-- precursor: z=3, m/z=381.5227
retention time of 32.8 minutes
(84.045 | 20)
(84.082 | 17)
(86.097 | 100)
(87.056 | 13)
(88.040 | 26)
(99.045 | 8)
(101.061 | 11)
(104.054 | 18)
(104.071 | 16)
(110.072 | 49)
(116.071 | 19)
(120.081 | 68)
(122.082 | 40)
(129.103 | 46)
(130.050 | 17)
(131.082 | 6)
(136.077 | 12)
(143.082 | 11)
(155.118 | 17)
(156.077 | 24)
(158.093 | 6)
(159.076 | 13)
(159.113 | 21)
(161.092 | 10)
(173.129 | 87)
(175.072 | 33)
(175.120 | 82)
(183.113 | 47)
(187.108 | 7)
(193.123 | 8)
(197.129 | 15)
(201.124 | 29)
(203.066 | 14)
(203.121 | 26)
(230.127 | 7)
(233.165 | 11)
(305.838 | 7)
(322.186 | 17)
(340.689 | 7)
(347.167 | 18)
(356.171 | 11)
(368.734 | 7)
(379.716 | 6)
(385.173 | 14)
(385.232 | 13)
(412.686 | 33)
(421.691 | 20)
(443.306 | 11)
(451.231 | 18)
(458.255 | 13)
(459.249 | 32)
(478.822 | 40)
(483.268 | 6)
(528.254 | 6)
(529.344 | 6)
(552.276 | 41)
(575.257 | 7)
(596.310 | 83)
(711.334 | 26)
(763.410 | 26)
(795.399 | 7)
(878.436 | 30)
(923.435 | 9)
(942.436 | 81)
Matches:
1. SLM(+15.99)DKTFER - confident
Modifications: oxidation on M3 | Chemical formula: C48H79N13O17S | Monoisotopic mass: 1141.5438 Da | Precursor mass error: +2.2 ppm | Backbone bonds with an ion: 6 of 8 | Observed mass: 1141.546 Da | Residues the ladder does not order: S1-L2, F7-E8
Assigned peaks: 84.05: immonium E-H2O, 84.08: immonium K-NH3, 86.10: immonium L/I, 88.04: immonium D, 104.05: immonium M, 120.08: immonium F, 158.09: y1-NH3+, 173.13: a2+, 175.12: y1+, 183.11: b2-H2O+, 201.12: b2+, 340.69: y5++, 451.23: y3+, 552.28: y4+, 795.40: y6+, 878.44: y7-CH4SO+, 942.44: y7+

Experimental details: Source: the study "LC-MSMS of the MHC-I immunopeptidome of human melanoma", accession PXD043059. The sample analysed here came from Homo sapiens. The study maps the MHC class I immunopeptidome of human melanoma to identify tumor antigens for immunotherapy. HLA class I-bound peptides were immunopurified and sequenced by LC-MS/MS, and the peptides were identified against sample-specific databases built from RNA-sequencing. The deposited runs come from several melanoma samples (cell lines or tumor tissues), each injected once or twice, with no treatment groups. The analysis was done without digesting the sample with a protease. The experiment used orbitrap as its mass spectrometer.